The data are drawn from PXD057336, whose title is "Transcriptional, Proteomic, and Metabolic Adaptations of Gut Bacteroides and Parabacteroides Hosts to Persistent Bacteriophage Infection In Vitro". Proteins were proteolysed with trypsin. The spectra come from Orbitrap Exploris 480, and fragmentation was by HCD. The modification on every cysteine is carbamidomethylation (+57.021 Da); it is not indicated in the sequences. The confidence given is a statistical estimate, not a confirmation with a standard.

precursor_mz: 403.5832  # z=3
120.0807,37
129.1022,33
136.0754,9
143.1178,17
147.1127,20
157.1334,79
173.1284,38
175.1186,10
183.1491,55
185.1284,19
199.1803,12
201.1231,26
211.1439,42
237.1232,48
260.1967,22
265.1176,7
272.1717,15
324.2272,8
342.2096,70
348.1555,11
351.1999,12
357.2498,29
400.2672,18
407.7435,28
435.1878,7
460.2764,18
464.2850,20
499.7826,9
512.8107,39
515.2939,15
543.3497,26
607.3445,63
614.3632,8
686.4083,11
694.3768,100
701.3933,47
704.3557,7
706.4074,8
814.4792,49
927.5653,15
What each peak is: a2 at 157.13 | y1 at 175.12 | b2 at 185.13 | y2 at 272.17 | int. LPL at 324.23 | y9^3 at 342.21 | y6^2 at 351.20 | y3 at 400.27 | y7^2 at 407.74 | y8^2 at 464.29 | y9^2 at 512.81 | y4 at 515.29 | y5 at 614.36 | y6 at 701.39 | y7 at 814.48 | y8 at 927.57
Best match: ALPLLSVDKPR
Confidence: 99%
Mods: none
Calculated monoisotopic mass: 1207.7289 Da
Cleavages seen: 9 of 10
Source protein: Uncharacterized protein (DWX27_04630, A0A412PDD9)
Residues: 221-231
Precursor neutral mass: 1207.728 Da